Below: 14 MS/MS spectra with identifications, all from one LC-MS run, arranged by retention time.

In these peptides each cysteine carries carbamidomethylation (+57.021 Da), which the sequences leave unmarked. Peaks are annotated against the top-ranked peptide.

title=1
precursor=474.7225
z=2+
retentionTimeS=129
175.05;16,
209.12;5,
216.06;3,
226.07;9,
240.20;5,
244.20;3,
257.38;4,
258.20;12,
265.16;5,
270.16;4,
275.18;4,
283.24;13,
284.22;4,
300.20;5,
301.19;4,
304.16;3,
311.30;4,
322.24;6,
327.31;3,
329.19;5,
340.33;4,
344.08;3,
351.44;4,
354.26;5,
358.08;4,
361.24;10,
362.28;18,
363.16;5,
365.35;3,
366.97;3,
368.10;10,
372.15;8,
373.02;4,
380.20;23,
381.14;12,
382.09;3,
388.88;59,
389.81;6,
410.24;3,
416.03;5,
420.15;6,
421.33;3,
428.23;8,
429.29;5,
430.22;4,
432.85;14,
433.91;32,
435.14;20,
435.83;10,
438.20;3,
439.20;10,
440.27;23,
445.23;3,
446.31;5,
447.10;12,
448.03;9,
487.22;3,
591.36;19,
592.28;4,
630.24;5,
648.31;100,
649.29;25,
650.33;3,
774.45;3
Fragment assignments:
| m/z | ion |
|---|---|
| 175.05 | y1 |
| 283.24 | b3-H2O |
| 304.16 | y2 |
| 358.08 | b4 |
| 361.24 | y3 |
| 388.88 | y7 2+ |
| 445.23 | y4-NH3 |
| 487.22 | b5 |
| 591.36 | y5 |
| 592.28 | y5 M+1 |
| 630.24 | y6-H2O |
| 648.31 | y6 |
| 649.29 | y6 M+1 |
| 774.45 | b8 |
Putative peptide: GDKGETGER
Reliability: fairly confident, 90%
Alternatives: VSNAEEGSR - doubtful, 5%
More than one peptide fits the precursor and some of the fragments.
Precursor error: -0.4 ppm; Neutral mass: 947.430 Da

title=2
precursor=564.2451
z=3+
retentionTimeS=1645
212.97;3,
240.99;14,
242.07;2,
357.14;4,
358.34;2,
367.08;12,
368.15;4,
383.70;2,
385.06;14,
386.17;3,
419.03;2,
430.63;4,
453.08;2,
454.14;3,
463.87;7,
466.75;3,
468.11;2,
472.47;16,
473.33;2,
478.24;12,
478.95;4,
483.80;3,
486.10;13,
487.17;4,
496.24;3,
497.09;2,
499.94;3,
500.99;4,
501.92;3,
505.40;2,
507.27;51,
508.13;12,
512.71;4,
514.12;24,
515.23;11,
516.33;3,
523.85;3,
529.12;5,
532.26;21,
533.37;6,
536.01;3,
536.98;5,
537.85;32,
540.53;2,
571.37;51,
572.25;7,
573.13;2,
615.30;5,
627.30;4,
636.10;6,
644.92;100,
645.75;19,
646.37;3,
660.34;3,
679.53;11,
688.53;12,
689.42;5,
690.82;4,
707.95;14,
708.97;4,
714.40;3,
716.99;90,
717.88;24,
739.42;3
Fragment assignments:
| m/z | ion |
|---|---|
| 240.99 | b2-H2O |
| 385.06 | b4-H2O |
| 386.17 | b4-H2O M+1 |
| 478.24 | y12 3+ |
| 507.27 | y8 2+ |
| 532.26 | y4 |
| 533.37 | y4 M+1 |
| 571.37 | y9 2+ |
| 644.92 | y10 2+ |
| 679.53 | y5 or y11-H2O 2+ |
| 688.53 | y11 2+ |
| 707.95 | y12-H2O 2+ |
| 716.99 | y12 2+ |
Putative peptide: EEGSFQSCSFCKPK
Reliability: confident, 99%
Precursor error: +0.5 ppm; Neutral mass: 1689.713 Da

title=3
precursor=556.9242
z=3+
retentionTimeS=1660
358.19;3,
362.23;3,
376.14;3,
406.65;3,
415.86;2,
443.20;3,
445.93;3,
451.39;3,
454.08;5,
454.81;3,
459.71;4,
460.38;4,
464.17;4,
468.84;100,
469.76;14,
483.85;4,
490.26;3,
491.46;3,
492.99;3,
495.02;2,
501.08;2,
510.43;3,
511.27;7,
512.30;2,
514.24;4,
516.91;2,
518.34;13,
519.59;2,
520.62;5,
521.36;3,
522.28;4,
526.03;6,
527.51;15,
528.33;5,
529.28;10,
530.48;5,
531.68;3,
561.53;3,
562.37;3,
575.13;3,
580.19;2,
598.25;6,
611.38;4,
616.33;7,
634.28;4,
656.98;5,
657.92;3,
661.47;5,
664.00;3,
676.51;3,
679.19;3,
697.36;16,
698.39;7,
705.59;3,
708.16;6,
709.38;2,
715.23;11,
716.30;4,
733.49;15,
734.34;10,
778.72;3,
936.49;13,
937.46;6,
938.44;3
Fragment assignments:
| m/z | ion |
|---|---|
| 362.23 | y3 |
| 468.84 | y8 2+ |
| 490.26 | y4 |
| 518.34 | y9 2+ |
| 529.28 | b6-H2O |
| 634.28 | b7 |
| 715.23 | b8-H2O |
| 716.30 | b8-H2O M+1 |
| 733.49 | b8 |
| 936.49 | y8 |
| 937.46 | y8 M+1 |
Putative peptide: SDGSTVSVPMM(+15.99)AQTNK
Reliability: fairly confident, 85%
Alternatives: SDGSTVSVPM(+15.99)MAQTNK - doubtful, 15%
Localization is not certain.
Precursor error: +0.8 ppm; Neutral mass: 1667.751 Da

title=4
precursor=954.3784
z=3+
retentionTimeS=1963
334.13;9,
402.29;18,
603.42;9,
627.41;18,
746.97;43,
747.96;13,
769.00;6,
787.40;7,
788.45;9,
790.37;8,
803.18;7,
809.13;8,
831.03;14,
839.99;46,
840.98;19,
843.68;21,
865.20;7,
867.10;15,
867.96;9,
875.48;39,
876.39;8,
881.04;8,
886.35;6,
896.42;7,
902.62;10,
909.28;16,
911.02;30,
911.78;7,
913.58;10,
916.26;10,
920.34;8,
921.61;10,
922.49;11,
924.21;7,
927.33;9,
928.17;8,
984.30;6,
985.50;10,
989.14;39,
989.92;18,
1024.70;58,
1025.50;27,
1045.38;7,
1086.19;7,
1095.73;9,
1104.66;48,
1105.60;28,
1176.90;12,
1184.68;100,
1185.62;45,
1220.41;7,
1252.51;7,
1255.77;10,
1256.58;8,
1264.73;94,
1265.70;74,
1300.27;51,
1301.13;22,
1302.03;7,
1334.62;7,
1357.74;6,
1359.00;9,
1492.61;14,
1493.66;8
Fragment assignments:
| m/z | ion |
|---|---|
| 334.13 | b3 |
| 402.29 | y4 |
| 603.42 | y10 2+ |
| 627.41 | y6 |
| 746.97 | y13 2+ |
| 787.40 | y7 |
| 790.37 | y21 3+ |
| 831.03 | y14-H2O 2+ |
| 839.99 | y14 2+ |
| 843.68 | y22 3+ |
| 875.48 | y15 2+ |
| 909.28 | b16 2+ |
| 911.02 | y16 2+ |
| 916.26 | y8 |
| 984.30 | b8 |
| 989.14 | y18 2+ |
| 1024.70 | y19 2+ |
| 1045.38 | y9 |
| 1095.73 | y20-H2O 2+ |
| 1104.66 | y20 2+ |
| 1184.68 | y21 2+ |
| 1255.77 | y22-H2O 2+ |
| 1264.73 | y22 2+ |
| 1300.27 | y23 2+ |
| 1334.62 | y11 |
| 1357.74 | y24 2+ |
| 1492.61 | y13 |
| 1493.66 | y13 M+1 |
Putative peptide: M(+15.99)DACCCAVGAAWGTECEECPKPGTK
Reliability: confident, 99%
Precursor error: +2.8 ppm; Neutral mass: 2860.113 Da

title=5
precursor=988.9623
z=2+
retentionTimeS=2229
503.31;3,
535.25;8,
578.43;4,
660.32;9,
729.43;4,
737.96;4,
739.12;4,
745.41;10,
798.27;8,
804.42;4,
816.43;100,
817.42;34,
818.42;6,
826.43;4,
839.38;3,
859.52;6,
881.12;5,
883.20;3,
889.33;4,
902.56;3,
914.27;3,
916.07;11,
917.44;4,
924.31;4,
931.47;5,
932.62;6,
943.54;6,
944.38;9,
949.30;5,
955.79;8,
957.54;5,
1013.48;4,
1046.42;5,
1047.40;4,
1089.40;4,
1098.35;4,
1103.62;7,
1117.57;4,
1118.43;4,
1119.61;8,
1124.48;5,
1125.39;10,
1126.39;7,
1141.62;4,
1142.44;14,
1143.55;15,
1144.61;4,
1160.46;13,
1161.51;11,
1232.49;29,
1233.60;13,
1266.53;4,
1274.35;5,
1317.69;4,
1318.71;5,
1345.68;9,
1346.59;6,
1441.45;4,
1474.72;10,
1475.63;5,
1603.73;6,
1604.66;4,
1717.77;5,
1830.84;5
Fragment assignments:
| m/z | ion |
|---|---|
| 503.31 | y4 |
| 660.32 | b5 |
| 729.43 | a6 |
| 745.41 | y6 |
| 916.07 | b15 2+ |
| 917.44 | b7 |
| 931.47 | y8 |
| 932.62 | y15 2+ |
| 1046.42 | b8 |
| 1047.40 | b8 M+1 |
| 1117.57 | b9 |
| 1118.43 | b9 M+1 |
| 1232.49 | b10 |
| 1233.60 | b10 M+1 |
| 1345.68 | b11 |
| 1346.59 | b11 M+1 |
| 1474.72 | b12 |
| 1475.63 | b12 M+1 |
| 1603.73 | b13 |
| 1604.66 | b13 M+1 |
| 1717.77 | b14 |
| 1830.84 | b15 |
Putative peptide: LCMVRPCEADLEENIK
Reliability: confident, 99%
Precursor error: -3.3 ppm; Neutral mass: 1975.910 Da

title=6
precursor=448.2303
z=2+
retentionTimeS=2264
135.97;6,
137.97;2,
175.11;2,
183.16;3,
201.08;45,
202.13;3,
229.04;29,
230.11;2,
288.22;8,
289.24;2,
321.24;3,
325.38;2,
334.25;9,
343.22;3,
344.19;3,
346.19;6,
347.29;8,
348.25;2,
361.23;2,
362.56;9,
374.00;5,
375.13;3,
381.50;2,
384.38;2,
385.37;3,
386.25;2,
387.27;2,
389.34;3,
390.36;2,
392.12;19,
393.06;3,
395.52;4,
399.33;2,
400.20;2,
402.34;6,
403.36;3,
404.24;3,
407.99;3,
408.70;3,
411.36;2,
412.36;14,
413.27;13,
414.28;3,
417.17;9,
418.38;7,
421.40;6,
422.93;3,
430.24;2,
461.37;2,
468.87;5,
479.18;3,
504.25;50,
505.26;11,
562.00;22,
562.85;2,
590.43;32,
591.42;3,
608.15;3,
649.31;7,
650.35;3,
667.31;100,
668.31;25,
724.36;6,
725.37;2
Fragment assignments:
| m/z | ion |
|---|---|
| 135.97 | immonium Y |
| 175.11 | y1 |
| 201.08 | a2 |
| 229.04 | b2 |
| 288.22 | y2 |
| 334.25 | y5 2+ |
| 392.12 | b3 |
| 393.06 | b3 M+1 |
| 417.17 | y3 |
| 479.18 | b4 |
| 504.25 | y4 |
| 505.26 | y4 M+1 |
| 608.15 | b5 |
| 649.31 | y5-H2O |
| 667.31 | y5 |
| 668.31 | y5 M+1 |
Putative peptide: DLYSELR
Reliability: confident, 99%
Precursor error: +1.5 ppm; Neutral mass: 894.446 Da

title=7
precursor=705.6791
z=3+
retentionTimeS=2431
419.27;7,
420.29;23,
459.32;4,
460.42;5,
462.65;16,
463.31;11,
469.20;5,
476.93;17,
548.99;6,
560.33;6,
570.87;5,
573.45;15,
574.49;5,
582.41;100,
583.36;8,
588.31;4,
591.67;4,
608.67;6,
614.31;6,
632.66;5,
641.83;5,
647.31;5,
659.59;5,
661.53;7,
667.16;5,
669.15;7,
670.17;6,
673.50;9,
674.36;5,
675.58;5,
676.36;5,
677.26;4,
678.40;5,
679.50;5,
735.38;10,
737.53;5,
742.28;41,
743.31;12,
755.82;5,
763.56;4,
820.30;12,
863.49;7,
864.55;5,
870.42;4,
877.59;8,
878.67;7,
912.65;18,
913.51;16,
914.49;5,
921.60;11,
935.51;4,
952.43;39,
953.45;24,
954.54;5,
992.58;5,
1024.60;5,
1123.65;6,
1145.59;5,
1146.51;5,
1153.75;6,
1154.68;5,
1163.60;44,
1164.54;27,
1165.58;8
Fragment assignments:
| m/z | ion |
|---|---|
| 420.29 | b7 2+ |
| 476.93 | b8 2+ |
| 573.45 | y10-H2O 2+ |
| 582.41 | y10 2+ |
| 588.31 | y5 |
| 614.31 | b5 |
| 735.38 | y6 |
| 742.28 | b6 |
| 743.31 | b6 M+1 |
| 912.65 | y16-H2O 2+ |
| 921.60 | y16 2+ |
| 952.43 | b8 |
| 953.45 | b8 M+1 |
| 1163.60 | y10 |
| 1164.54 | y10 M+1 |
Putative peptide: CLPDQQPIPTETFQVADR
Reliability: fairly confident, 90%
Precursor error: +2.5 ppm; Neutral mass: 2114.015 Da

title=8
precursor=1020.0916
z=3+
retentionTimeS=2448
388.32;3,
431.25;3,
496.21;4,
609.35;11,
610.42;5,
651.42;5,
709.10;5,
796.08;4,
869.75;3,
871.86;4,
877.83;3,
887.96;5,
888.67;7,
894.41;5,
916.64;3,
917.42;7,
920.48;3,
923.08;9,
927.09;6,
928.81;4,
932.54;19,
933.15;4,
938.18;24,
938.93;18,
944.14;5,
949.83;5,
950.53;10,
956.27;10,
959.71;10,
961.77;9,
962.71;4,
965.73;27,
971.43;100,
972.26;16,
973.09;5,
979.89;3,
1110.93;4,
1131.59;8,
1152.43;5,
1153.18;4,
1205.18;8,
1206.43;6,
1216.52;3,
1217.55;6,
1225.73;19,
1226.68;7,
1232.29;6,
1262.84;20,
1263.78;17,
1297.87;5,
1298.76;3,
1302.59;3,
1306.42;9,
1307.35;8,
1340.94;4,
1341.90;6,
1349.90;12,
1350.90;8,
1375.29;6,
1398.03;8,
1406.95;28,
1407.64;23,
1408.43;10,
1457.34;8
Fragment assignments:
| m/z | ion |
|---|---|
| 431.25 | y4-NH3 |
| 496.21 | b4 |
| 609.35 | b5 |
| 610.42 | b5 M+1 |
| 651.42 | b11 2+ |
| 928.81 | y16 2+ |
| 932.54 | b16 2+ |
| 938.18 | b24 3+ |
| 971.43 | b25 3+ |
| 1131.59 | b19 2+ |
| 1205.18 | b20 2+ |
| 1225.73 | y21 2+ |
| 1262.84 | b21 2+ |
| 1306.42 | b22 2+ or y11-NH3 |
| 1349.90 | b23 2+ |
| 1406.95 | b24 2+ |
Putative peptide: YGM(+15.99)KLPGM(+15.99)EYVDGDFQCHTFDSSNVE
Reliability: fairly confident, 90%
Precursor error: +2.1 ppm; Neutral mass: 3057.253 Da

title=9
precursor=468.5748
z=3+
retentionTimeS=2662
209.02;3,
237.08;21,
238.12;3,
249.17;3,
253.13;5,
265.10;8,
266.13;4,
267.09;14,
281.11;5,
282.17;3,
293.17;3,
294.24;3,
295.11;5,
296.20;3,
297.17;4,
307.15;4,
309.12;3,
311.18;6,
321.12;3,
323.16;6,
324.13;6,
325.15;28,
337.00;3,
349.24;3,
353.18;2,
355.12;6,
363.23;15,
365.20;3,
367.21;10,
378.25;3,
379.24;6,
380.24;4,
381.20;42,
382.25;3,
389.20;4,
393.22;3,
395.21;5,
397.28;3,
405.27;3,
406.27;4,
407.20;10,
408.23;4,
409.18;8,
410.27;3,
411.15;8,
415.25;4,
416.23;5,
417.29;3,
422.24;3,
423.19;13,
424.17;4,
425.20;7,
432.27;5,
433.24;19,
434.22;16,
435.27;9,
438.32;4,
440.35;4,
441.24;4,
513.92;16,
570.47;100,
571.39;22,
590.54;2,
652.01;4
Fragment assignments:
| m/z | ion |
|---|---|
| 381.20 | b4 |
| 382.25 | b4 M+1 |
| 432.27 | y4 |
Putative peptide: VSHGWLYEGLSR
Reliability: fairly confident, 85%
Precursor error: +2.3 ppm; Neutral mass: 1402.703 Da

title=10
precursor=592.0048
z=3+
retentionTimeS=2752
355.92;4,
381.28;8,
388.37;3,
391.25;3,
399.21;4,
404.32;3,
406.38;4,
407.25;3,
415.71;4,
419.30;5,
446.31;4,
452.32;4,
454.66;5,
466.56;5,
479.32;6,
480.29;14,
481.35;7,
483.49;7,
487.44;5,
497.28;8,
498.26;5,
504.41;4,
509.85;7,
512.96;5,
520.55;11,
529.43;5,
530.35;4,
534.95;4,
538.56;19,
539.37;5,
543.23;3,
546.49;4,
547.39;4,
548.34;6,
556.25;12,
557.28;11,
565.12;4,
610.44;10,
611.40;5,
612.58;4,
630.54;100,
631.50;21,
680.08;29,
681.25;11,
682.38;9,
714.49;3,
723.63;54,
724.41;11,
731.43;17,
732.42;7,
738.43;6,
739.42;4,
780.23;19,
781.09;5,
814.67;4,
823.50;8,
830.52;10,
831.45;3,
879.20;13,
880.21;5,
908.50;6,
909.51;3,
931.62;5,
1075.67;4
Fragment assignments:
| m/z | ion |
|---|---|
| 388.37 | y3 |
| 399.21 | b4-NH3 |
| 487.44 | y4 |
| 497.28 | b5-H2O |
| 509.85 | y9 2+ |
| 520.55 | y15 3+ |
| 538.56 | y10 2+ |
| 610.44 | b6-H2O |
| 630.54 | y12 2+ |
| 680.08 | y13 2+ |
| 723.63 | y14 2+ |
| 731.43 | y6 |
| 732.42 | y6 M+1 |
| 780.23 | y15 2+ |
| 823.50 | y16 2+ |
| 830.52 | y7 |
| 831.45 | y7 M+1 |
| 931.62 | y8 |
| 1075.67 | y10 |
Putative peptide: QSISVLAGSTVEDVLKK
Reliability: confident, 99%
Precursor error: +2.4 ppm; Neutral mass: 1772.993 Da

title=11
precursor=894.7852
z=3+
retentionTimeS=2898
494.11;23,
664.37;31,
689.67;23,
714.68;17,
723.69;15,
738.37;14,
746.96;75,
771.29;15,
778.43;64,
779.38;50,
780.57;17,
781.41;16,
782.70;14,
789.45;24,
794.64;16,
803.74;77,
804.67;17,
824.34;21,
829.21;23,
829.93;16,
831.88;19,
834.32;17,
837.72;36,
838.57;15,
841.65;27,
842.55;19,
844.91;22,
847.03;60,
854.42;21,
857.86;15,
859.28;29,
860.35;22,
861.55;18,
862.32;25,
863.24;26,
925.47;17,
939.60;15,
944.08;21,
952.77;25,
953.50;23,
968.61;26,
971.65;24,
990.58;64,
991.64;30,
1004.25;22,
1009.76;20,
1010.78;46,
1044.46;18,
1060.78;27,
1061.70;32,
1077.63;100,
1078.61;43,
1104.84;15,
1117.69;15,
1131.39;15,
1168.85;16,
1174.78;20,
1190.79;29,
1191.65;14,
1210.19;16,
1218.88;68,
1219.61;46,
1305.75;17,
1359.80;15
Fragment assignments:
| m/z | ion |
|---|---|
| 664.37 | y6 |
| 689.67 | b12 2+ |
| 746.96 | b13 2+ |
| 778.43 | y7 |
| 803.74 | b14 2+ |
| 847.03 | b15 2+ |
| 925.47 | y16 2+ |
| 944.08 | b17-H2O 2+ |
| 968.61 | y17 2+ |
| 990.58 | y9 |
| 991.64 | y9 M+1 |
| 1004.25 | y18 2+ |
| 1077.63 | y10 |
| 1078.61 | y10 M+1 |
| 1117.69 | y20 2+ |
| 1168.85 | b21 2+ |
| 1190.79 | y11 |
| 1191.65 | y11 M+1 |
| 1218.88 | y22 2+ |
| 1305.75 | y12 |
Putative peptide: VFSDINASHKDYDLSIVNGLFAEK
Reliability: confident, 99%
Precursor error: +0.0 ppm; Neutral mass: 2681.334 Da

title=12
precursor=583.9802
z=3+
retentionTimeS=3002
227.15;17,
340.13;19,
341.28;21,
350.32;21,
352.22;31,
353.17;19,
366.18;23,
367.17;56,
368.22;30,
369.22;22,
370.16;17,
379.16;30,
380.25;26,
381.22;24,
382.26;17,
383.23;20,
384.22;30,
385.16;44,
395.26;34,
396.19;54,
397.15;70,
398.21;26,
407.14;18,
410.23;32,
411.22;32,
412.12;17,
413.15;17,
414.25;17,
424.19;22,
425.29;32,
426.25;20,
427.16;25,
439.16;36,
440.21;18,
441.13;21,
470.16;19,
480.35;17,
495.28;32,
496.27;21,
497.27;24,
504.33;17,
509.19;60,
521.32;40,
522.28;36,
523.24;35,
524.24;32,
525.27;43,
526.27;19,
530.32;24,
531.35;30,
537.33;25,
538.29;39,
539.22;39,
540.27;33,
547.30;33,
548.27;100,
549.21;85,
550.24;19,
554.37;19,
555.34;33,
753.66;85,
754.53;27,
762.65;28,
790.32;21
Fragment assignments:
| m/z | ion |
|---|---|
| 227.15 | b2 |
| 424.19 | b8 2+ |
| 470.16 | b5 |
| 538.29 | b10 2+ |
| 762.65 | y14 2+ |
| 790.32 | y7 |
Putative peptide: LISGVTEFLNTEGELK
Reliability: fairly confident, 90%
Precursor error: -0.5 ppm; Neutral mass: 1748.919 Da

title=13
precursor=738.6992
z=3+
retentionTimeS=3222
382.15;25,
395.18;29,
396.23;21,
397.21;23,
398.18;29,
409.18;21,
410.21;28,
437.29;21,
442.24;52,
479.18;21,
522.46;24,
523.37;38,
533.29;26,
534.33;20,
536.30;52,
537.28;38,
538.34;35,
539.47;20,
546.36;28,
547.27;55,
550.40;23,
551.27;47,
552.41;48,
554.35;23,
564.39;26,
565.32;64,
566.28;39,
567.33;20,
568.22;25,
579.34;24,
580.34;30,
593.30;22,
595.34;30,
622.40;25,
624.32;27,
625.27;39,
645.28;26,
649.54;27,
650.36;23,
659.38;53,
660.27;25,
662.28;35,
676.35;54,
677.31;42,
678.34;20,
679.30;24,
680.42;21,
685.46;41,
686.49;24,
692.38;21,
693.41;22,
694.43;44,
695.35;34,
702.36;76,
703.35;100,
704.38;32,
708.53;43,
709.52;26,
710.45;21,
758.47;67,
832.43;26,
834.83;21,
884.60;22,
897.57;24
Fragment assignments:
| m/z | ion |
|---|---|
| 546.36 | b5 |
| 547.27 | y4 |
| 568.22 | y10 2+ |
| 645.28 | y5-NH3 |
| 659.38 | b6 |
| 660.27 | b6 M+1 |
| 662.28 | y5 |
| 685.46 | y12 2+ |
| 758.47 | b7 |
| 832.43 | y7 |
| 834.83 | y15 2+ or b16 2+ |
| 884.60 | y16 2+ |
Putative peptide: VYAIVLVSAYTSDLGDENER
Reliability: confident, 99%
Precursor error: -4.3 ppm; Neutral mass: 2213.076 Da

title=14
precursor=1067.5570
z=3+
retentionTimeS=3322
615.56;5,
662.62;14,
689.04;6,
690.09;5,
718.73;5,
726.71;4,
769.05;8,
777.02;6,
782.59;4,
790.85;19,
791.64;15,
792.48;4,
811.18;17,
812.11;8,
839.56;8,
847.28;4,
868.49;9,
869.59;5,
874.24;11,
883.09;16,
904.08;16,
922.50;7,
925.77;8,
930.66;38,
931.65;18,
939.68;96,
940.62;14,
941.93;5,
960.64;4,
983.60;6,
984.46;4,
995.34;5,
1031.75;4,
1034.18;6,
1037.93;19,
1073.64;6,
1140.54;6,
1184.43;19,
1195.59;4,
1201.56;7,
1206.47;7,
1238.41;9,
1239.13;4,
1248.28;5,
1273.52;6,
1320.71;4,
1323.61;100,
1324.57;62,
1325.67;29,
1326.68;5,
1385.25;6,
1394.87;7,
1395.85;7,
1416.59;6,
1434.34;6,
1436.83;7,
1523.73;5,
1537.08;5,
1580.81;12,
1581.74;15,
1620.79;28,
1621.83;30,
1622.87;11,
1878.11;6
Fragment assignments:
| m/z | ion |
|---|---|
| 662.62 | y13 2+ |
| 718.73 | y14 2+ |
| 790.85 | b13 2+ |
| 811.18 | y16 2+ |
| 839.56 | b14 2+ |
| 847.28 | b7 |
| 868.49 | y8 |
| 869.59 | y8 M+1 |
| 874.24 | b15-H2O 2+ or b24-H2O 3+ |
| 883.09 | b15 2+ |
| 904.08 | y17 2+ |
| 930.66 | b16-H2O 2+ |
| 939.68 | b16 2+ |
| 960.64 | b8 |
| 983.60 | y9 |
| 984.46 | y9 M+1 |
| 1031.75 | b18 2+ |
| 1073.64 | b9 |
| 1238.41 | b23 2+ |
| 1323.61 | y13 |
| 1324.57 | y13 M+1 |
| 1394.87 | b12 |
| 1395.85 | b12 M+1 |
| 1436.83 | y14 |
| 1523.73 | y15 |
| 1537.08 | y28 2+ |
| 1580.81 | b13 |
| 1620.79 | y16 |
| 1621.83 | y16 M+1 |
| 1878.11 | b16 |
Putative peptide: KLEPELHLISSFWPSLPSGVDAAYEVTSK
Reliability: fairly confident, 90%
Precursor error: +1.6 ppm; Neutral mass: 3199.649 Da

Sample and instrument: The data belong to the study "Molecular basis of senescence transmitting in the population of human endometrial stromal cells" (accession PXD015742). Source species: Homo sapiens. Conditions of this sample: strain: endometrial stromal cells from menstrual blood; material: conditioned medium (secretome); treatment: untreated (young control); medium: serum-free DMEM/F12, 16 h conditioning. The protease here was trypsin. The instrument in this experiment was LTQ Orbitrap Velos. Fragment tolerance: 0.5 m/z.